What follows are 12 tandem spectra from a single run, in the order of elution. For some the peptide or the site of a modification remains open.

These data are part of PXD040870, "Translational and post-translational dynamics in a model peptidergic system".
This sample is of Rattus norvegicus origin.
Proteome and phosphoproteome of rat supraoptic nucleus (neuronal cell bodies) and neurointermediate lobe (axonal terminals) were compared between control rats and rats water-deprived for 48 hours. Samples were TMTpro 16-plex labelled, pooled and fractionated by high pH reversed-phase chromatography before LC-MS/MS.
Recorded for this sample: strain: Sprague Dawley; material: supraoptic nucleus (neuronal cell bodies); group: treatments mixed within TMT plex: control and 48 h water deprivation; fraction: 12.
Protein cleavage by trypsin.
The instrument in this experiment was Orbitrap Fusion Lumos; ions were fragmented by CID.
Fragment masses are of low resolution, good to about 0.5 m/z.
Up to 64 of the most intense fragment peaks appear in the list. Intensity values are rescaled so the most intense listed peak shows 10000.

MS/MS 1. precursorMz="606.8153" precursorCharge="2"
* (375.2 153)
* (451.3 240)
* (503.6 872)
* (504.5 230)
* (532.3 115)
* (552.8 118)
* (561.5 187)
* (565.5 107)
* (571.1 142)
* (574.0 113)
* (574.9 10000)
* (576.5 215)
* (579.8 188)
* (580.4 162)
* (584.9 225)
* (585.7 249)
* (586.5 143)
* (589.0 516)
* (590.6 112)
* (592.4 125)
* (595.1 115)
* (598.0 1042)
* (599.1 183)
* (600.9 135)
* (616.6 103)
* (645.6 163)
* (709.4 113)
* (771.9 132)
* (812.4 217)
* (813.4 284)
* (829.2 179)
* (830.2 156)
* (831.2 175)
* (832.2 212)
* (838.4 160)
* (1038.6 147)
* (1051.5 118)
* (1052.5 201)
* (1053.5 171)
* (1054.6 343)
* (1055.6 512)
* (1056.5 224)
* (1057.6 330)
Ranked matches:
* [TMTpro]-M[Oxidation]QEEVTR (confidence 80%)
* [TMTpro]-M[Oxidation]QEESLR (confidence 10%)
Fragment annotation under the best match:
p-H2O++ 598.0

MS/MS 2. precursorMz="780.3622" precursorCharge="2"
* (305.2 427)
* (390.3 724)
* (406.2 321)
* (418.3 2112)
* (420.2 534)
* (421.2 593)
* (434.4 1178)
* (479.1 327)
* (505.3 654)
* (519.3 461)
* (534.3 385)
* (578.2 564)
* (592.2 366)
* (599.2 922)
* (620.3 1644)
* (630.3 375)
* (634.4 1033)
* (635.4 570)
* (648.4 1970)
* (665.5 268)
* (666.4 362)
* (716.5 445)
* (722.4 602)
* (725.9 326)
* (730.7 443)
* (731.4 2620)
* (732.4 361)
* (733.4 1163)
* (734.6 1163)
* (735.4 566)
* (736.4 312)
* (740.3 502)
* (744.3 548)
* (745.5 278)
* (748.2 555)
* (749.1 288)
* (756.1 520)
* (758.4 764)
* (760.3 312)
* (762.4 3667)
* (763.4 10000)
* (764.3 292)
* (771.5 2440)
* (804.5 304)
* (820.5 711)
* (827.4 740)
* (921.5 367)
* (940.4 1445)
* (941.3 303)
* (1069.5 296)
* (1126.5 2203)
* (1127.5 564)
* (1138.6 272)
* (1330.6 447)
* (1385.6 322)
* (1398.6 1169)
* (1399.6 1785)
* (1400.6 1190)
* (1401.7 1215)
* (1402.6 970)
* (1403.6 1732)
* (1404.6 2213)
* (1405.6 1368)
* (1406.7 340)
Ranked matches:
* [TMTpro]-EGELSTC[Carbamidomethyl]GC[Carbamidomethyl]SR (confidence 99%)
Mass error: +3.7 ppm | Intensity explained: 24%
Fragment annotation:
a1 406.2
b1 434.4
y4 479.1
b3 620.3
y6-H2O 722.4
b4 733.4
y6 740.3
p-H2O++ 771.5
b5 820.5
y7 827.4
b6 921.5
y8 940.4
y8 isotope 941.3
y9 1069.5
y10 1126.5
y10 isotope 1127.5
b8 1138.6
b10 1385.6

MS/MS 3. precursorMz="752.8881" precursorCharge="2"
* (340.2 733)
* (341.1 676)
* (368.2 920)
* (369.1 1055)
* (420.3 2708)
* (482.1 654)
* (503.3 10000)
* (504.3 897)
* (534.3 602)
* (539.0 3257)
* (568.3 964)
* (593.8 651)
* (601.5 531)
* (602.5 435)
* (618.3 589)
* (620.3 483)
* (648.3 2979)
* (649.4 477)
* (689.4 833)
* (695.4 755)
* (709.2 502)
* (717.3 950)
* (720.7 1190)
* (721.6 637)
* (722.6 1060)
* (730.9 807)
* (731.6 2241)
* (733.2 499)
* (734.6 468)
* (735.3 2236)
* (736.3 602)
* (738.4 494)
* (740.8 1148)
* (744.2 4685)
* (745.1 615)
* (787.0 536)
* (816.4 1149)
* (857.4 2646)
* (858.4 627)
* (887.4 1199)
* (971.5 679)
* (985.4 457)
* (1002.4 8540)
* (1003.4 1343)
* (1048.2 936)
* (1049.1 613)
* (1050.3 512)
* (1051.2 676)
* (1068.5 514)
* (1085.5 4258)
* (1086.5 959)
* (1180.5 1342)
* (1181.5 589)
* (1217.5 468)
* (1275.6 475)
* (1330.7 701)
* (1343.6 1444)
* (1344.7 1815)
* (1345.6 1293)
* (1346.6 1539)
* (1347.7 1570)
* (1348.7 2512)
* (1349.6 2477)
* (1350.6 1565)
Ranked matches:
* [TMTpro]-DNNPAADTNLR (confidence 99%)
Mass error: +0.9 ppm | Intensity explained: 52%
Fragment annotation:
b1 420.3
y4 503.3
y4 isotope 504.3
b2 534.3
y5 618.3
a3 620.3
b3 648.3
b3 isotope 649.4
y6 689.4
a4 717.3
p-H2O++ 744.2
b5 816.4
y8 857.4
y8 isotope 858.4
b6 887.4
y9 971.5
b7-NH3 985.4
b7 1002.4
b7 isotope 1003.4
y10-NH3 1068.5
y10 1085.5
b9 1217.5
b10 1330.7

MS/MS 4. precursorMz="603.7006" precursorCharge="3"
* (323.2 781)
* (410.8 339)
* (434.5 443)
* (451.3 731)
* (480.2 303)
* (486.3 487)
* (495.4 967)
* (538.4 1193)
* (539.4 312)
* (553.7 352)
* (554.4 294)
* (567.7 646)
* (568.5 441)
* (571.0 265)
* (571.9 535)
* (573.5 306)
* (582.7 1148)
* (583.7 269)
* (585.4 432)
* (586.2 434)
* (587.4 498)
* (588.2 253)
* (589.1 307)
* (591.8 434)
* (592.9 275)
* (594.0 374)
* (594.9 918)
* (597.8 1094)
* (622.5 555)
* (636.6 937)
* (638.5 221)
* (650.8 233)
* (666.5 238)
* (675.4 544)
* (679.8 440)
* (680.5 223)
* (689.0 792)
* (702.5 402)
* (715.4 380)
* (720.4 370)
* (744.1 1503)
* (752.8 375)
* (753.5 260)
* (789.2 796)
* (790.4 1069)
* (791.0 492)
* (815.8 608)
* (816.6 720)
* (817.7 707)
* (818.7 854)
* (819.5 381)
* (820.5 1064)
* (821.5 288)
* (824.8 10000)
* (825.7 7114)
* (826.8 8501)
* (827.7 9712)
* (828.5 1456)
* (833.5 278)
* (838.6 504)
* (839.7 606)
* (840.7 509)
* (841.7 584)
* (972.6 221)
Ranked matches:
* [TMTpro]-TQSVLRPGQSK[TMTpro] (confidence 90%)
Mass error: +1.9 ppm | Intensity explained: 12% | Protein: Oxysterol-binding protein (Osbp2, D3ZHG4)
Fragment annotation:
y1 451.3
b6++ 495.4
y2 538.4
y2 isotope 539.4
y8++ 594.9
p-H2O+++ 597.8
b9++ 636.6
y3 666.5
b4 720.4
y5 820.5
y5 isotope 821.5
b5 833.5

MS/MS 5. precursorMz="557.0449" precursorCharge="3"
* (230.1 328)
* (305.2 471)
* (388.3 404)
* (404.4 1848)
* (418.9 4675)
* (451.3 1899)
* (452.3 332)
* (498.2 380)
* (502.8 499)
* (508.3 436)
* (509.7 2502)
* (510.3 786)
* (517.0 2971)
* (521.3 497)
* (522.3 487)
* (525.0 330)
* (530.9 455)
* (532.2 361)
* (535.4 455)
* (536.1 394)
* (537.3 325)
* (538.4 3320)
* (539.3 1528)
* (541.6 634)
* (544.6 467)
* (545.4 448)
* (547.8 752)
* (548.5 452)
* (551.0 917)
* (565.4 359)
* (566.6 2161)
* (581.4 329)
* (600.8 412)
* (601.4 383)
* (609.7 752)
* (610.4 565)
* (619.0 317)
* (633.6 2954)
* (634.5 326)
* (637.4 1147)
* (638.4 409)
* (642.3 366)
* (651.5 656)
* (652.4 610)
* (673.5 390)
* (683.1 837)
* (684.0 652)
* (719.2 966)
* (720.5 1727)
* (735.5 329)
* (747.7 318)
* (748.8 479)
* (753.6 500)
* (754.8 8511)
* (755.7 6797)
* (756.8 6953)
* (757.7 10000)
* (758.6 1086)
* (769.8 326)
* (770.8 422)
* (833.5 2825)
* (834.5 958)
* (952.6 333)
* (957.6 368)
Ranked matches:
* [TMTpro]-VK[TMTpro]PVVSK[TMTpro] (confidence 99%)
Mass error: +0.5 ppm | Intensity explained: 33% | Protein: Fatty acid desaturase 6 (Fads6, D3ZEE9)
Fragment annotation:
b1 404.4
b2++ 418.9
y1 451.3
y1 isotope 452.3
b4++ 517.0
y2-NH3 521.3
y2 538.4
y2 isotope 539.3
p-H2O+++ 551.0
b5++ 566.6
y6++ 633.6
y3 637.4
y3 isotope 638.4
y5 833.5
y5 isotope 834.5

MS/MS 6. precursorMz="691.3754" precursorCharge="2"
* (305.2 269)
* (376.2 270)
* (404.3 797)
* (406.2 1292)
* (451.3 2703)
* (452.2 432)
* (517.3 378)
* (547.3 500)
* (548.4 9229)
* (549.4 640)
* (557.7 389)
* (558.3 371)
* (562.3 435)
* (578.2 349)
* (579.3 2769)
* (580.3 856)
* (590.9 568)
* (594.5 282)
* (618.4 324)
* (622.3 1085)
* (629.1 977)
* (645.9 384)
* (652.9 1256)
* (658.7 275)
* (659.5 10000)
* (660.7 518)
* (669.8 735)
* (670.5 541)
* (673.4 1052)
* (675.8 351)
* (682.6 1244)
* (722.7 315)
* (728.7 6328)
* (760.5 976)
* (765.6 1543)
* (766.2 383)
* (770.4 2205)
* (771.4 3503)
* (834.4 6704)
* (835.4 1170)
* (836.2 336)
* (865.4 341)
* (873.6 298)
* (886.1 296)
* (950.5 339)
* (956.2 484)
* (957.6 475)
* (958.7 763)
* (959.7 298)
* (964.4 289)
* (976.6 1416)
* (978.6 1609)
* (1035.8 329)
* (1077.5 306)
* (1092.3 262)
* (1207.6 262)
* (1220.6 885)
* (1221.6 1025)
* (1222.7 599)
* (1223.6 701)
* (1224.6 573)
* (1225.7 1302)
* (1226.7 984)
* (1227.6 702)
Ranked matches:
* [TMTpro]-VLTAATDAC[Carbamidomethyl]R (confidence 90%)
Mass error: +0.5 ppm | Intensity explained: 14%
Fragment annotation:
a1 376.2
b1 404.3
y3 406.2
b2 517.3
b3 618.4
y5 622.3
p-H2O++ 682.6
b5 760.5
y8 865.4
b7-H2O 958.7
b7-H2O isotope 959.7
b7 976.6
y9 978.6
b9 1207.6

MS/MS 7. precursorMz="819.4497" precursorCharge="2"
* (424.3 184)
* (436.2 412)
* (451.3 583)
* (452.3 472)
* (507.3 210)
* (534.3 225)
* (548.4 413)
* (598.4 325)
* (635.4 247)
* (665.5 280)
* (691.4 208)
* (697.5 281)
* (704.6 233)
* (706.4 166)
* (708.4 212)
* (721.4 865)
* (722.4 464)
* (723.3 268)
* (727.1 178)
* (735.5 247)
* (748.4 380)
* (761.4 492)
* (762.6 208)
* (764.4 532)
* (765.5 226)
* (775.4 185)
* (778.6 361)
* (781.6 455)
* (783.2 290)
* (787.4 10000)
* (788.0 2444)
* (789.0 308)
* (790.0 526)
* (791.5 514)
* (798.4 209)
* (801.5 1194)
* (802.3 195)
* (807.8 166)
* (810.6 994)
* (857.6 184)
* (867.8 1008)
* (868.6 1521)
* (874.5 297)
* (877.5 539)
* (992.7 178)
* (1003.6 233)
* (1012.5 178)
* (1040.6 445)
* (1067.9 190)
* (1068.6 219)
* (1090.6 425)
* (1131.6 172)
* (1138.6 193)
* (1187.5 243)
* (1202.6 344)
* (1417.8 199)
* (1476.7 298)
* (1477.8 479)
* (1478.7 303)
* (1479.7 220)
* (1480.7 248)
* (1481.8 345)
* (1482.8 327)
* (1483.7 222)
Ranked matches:
* [TMTpro]-MAQELYM[Oxidation]K[TMTpro] (confidence 90%)
Mass error: +2.1 ppm | Intensity explained: 18% | Protein: Eukaryotic translation initiation factor 3 subunit B (Eif3b, Q4G061)
Fragment annotation:
b1 436.2
y1 451.3
b2 507.3
y2 598.4
b3 635.4
y3 761.4
y3 isotope 762.6
b4 764.4
b4 isotope 765.5
p-H2O++ 810.6
y4 874.5
b5 877.5
y5 1003.6
b6 1040.6
b7 1187.5
y7 1202.6

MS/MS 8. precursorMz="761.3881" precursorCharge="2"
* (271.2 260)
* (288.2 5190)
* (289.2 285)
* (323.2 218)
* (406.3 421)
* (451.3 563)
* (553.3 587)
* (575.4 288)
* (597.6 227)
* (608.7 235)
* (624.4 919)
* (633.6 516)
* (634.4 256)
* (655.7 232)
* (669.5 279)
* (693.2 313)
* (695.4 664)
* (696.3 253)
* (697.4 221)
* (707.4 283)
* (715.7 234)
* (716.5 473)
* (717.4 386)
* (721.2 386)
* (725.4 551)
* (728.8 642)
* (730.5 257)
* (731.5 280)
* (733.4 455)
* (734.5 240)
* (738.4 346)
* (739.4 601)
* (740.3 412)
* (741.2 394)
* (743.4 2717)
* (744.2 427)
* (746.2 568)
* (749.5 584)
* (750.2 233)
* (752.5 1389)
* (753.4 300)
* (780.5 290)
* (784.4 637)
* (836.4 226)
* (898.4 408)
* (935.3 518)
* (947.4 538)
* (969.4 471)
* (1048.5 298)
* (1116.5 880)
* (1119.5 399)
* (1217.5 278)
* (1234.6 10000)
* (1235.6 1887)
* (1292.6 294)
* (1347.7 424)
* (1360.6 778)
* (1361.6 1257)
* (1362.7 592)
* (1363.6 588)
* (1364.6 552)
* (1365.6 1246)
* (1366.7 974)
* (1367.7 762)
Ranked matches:
* [TMTpro]-TFAC[Carbamidomethyl]YTADIR (confidence 99%)
Mass error: -0.1 ppm | Intensity explained: 52% | Protein: RNA helicase (Rig1, A0A8I6GKW7)
Fragment annotation:
y2-NH3 271.2
y2 288.2
b1 406.3
b2 553.3
y5 575.4
b3 624.4
y6 738.4
p-H2O++ 752.5
b4 784.4
y7 898.4
b5 947.4
y8 969.4
b6 1048.5
y9 1116.5
b7 1119.5
b8 1234.6
b8 isotope 1235.6
b9 1347.7

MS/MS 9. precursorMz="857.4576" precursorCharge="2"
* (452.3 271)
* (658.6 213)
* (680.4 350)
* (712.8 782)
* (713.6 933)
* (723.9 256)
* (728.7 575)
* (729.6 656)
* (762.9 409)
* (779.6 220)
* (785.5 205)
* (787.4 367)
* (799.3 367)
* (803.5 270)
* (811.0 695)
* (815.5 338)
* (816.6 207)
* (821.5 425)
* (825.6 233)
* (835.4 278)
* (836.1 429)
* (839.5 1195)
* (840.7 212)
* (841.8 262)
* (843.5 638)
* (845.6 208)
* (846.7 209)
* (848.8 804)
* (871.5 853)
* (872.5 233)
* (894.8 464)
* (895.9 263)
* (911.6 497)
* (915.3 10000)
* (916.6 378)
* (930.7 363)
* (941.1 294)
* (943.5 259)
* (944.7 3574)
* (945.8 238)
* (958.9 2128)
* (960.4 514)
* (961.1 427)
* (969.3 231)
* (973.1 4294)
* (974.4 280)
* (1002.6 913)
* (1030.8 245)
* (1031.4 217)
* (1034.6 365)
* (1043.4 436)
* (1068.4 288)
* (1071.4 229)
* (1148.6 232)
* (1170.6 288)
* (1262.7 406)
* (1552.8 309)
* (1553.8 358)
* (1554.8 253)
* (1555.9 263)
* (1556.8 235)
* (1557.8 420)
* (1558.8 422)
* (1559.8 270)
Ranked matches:
* [TMTpro]-FNNYPMVLGAQR (confidence 90%)
Mass error: +0.8 ppm | Intensity explained: 12% | Protein: E3 ubiquitin-protein ligase TRIM21 (Trim21, D4ACF2)
Fragment annotation:
b1 452.3
b3 680.4
a4 815.5
b4-H2O 825.6
b4 843.5
p-H2O++ 848.8
y8 871.5
y8 isotope 872.5
y9 1034.6
b6 1071.4
y10 1148.6
b7 1170.6
y11 1262.7

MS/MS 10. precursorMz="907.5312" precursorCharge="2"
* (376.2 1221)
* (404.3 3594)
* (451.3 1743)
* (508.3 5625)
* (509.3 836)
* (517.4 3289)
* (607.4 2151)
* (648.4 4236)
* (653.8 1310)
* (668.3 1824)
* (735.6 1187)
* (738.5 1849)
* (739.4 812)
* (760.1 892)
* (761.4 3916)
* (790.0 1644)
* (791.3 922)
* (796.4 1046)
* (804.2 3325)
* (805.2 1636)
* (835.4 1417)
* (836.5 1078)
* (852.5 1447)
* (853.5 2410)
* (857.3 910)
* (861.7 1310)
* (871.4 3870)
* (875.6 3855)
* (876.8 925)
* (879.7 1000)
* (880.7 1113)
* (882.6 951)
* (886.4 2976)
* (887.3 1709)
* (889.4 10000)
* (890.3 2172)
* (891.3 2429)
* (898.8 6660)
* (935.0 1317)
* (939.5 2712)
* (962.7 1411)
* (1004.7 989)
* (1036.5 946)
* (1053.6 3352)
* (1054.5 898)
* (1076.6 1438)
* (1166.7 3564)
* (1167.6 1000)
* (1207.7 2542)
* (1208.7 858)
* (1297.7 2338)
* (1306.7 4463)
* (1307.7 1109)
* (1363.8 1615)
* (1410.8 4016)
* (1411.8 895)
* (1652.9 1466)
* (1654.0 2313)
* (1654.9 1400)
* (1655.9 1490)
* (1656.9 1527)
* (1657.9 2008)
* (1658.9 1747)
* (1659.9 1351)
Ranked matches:
* [TMTpro]-VLMLNSNMVGK[TMTpro] (confidence 99%)
Mass error: +1.5 ppm | Intensity explained: 54% | Protein: Gamma-aminobutyric acid receptor subunit gamma-1 (Gabrg1, P23574)
Fragment annotation:
a1 376.2
b1 404.3
y1 451.3
y2 508.3
y2 isotope 509.3
b2 517.4
y3 607.4
b3 648.4
y4 738.5
y4 isotope 739.4
b4 761.4
y5 852.5
b5 875.6
b5 isotope 876.8
p-H2O++ 898.8
y6 939.5
b6 962.7
y7 1053.6
y7 isotope 1054.5
b7 1076.6
y8 1166.7
y8 isotope 1167.6
b8 1207.7
b8 isotope 1208.7
y9 1297.7
b9 1306.7
b9 isotope 1307.7
b10 1363.8
y10 1410.8
y10 isotope 1411.8

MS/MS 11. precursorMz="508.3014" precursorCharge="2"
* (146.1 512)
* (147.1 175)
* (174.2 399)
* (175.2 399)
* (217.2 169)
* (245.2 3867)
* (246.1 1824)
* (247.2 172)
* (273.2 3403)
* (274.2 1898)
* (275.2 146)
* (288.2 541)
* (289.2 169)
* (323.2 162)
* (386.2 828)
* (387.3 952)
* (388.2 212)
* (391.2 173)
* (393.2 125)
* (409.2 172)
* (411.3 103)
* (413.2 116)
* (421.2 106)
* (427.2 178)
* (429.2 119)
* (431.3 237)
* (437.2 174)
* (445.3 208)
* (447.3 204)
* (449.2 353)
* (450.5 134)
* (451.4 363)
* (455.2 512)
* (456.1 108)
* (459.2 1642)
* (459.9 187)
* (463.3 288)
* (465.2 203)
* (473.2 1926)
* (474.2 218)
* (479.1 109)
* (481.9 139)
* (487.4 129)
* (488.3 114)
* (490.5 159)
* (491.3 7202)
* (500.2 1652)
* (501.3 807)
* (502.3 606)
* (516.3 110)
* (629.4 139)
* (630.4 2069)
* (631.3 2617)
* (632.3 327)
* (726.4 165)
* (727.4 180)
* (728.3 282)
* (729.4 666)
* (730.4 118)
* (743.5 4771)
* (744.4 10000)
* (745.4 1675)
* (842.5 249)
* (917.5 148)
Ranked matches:
* [Acetyl]-MTLLQLVR (confidence 90%)
Mass error: -1.3 ppm | Intensity explained: 15% | Protein: NADH dehydrogenase [ubiquinone] 1 beta subcomplex subunit 1 (Ndufb1, P0DN35)
Fragment annotation:
a1 146.1
b1 174.2
y1 175.2
y2 274.2
y3 387.3
b3 388.2
a4 473.2
p-NH3++ 500.2
b4 501.3
y7 842.5

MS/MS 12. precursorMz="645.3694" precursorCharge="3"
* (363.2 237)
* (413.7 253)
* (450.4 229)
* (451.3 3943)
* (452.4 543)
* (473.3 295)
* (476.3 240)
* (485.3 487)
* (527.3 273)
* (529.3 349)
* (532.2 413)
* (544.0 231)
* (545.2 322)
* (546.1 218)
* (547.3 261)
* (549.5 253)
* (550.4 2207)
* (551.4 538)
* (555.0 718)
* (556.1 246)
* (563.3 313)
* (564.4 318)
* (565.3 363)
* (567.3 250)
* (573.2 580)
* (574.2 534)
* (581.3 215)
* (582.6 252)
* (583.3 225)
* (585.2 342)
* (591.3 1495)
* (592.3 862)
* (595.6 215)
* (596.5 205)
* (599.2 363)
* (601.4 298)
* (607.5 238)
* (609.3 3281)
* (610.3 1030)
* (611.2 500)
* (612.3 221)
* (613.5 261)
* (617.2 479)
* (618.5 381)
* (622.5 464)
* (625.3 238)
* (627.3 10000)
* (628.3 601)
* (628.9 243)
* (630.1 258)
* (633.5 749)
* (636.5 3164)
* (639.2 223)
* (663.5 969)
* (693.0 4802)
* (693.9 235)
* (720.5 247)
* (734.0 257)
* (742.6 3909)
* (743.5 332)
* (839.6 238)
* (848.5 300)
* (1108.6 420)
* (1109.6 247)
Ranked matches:
* [TMTpro]-LWEDPYYLVK[TMTpro] (confidence 90%)
Mass error: +0.9 ppm | Intensity explained: 59%
Fragment annotation:
y1 451.3
y1 isotope 452.4
y6++ 544.0
y2 550.4
y2 isotope 551.4
y7++ 601.4
b7-H2O++ 627.3
b7++ 636.5
y3 663.5
b8++ 693.0
b9++ 742.6
b4 848.5
b6 1108.6
b6 isotope 1109.6